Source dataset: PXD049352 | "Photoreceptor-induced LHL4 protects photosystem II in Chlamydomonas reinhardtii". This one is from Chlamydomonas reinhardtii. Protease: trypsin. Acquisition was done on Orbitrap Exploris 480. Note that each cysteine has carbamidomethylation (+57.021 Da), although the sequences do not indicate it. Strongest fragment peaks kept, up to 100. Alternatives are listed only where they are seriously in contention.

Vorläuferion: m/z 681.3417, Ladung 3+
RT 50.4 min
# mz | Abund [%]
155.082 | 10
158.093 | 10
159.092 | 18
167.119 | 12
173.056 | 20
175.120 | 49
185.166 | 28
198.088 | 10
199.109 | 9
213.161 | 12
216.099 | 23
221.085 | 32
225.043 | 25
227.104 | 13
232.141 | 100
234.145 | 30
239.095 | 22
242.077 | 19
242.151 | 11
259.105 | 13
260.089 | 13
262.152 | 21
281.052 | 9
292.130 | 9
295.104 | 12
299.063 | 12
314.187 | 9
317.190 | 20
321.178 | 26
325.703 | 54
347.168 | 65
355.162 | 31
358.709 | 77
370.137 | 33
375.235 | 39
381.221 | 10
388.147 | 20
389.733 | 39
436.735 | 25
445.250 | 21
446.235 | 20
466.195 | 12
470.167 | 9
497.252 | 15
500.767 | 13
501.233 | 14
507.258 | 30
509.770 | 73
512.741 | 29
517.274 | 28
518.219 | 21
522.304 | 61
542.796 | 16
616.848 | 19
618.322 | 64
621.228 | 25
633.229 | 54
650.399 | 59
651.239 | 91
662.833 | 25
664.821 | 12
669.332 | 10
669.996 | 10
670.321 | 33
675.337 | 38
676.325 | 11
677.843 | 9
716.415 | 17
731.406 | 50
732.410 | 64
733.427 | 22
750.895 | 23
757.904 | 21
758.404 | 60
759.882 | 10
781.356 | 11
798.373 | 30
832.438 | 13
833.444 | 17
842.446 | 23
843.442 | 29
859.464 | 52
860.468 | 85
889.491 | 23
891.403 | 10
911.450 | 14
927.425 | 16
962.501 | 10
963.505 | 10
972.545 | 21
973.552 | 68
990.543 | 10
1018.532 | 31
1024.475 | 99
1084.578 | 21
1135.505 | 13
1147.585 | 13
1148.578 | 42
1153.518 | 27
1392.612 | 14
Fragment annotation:
159.092,imm. W
234.145,y2
321.178,y3
355.162,int. QEP
381.221,b6 2+
436.735,b7-NH3 2+
445.250,b7 2+
500.767,b8-H2O 2+
507.258,y4
509.770,b8 2+
512.741,y8 2+
670.321,y5
675.337,prec-H2O 3+
677.843,b11-H2O 2+
781.356,y6-NH3
798.373,y6
889.491,b7
927.425,y7
990.543,a8
1018.532,b8
1024.475,y8
1135.505,y9-H2O
1153.518,y9
1392.612,y11-H2O
Shortlist:
  KFISREQEPEQYWSSK, 90%
PTMs: none; Chemical formula: C92H136N24O29; Share of listed intensity explained: 24%; Cleavages seen: 9 of 15; Taxon: Chlamydomonas reinhardtii; Order not fixed by the main ion series: K1-E6, S15-K16
Probably mixed in: DGSQLQLTAVDGR (2+, m/z 680.35): b2 173.056, y1 175.120, y2 232.141, b3 260.089, y3 347.168, b4 388.147, y4 446.235, b5 501.233, y5 517.274, y6 618.322, y7 731.406, y8 859.464, y9 972.545